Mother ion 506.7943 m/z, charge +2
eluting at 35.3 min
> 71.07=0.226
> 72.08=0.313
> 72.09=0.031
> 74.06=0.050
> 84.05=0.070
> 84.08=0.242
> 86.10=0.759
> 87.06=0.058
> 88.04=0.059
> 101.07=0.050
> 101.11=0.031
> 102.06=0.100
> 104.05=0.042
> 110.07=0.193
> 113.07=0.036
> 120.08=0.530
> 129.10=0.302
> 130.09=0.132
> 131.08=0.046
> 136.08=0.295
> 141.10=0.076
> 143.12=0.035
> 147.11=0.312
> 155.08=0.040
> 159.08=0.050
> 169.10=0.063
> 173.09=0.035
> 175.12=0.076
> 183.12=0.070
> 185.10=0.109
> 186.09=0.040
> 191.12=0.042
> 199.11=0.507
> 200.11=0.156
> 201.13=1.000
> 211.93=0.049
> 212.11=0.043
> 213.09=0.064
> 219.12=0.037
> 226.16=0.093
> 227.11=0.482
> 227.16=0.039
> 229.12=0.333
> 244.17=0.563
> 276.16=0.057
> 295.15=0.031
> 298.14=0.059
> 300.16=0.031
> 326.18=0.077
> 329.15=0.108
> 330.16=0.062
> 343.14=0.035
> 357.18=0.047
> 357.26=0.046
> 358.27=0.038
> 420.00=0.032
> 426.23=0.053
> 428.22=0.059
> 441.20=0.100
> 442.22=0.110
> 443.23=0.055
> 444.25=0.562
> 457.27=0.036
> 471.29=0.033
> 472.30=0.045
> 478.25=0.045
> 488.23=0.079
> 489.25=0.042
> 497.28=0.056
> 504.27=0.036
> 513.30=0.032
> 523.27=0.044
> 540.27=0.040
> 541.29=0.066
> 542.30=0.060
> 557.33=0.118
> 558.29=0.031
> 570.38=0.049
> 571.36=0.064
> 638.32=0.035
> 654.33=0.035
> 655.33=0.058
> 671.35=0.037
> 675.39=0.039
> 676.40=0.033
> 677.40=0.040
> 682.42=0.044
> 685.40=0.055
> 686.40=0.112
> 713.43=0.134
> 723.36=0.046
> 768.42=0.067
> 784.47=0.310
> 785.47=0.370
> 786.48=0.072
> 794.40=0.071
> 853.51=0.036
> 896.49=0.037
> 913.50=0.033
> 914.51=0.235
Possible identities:
1) DIAGVIPAEK, probability 0.99
Mods: none | Chemical formula: C45H77N11O15 | Calculated monoisotopic mass: 1011.5601 Da | Precursor mass error: +13.8 ppm | Intensity explained: 41% | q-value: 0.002 | Protein: Replication factor C subunit 4 (RFC4, P35249) | Protein positions: 264-273
Fragment annotation: 72.08 -> V immonium; 84.05 -> E-H2O immonium; 84.08 -> K-NH3 immonium; 86.10 -> L/I immonium; 88.04 -> a1; 101.11 -> K immonium; 102.06 -> E immonium; 129.10 -> y1-H2O; 130.09 -> y1-NH3; 147.11 -> y1; 201.13 -> a2; 229.12 -> b2; 276.16 -> y2; 298.14 -> internal PAE; 300.16 -> b3; 357.18 -> b4; 444.25 -> y4; 557.33 -> y5; 713.43 -> y7; 784.47 -> y8

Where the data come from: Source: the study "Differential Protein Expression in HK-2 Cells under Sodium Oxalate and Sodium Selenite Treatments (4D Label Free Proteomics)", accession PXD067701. The sample originates from Homo sapiens. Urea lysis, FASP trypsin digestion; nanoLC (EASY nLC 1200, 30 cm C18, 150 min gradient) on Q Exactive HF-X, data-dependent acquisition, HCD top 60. The proteins were cleaved with trypsin. MS2 fragmentation method: HCD.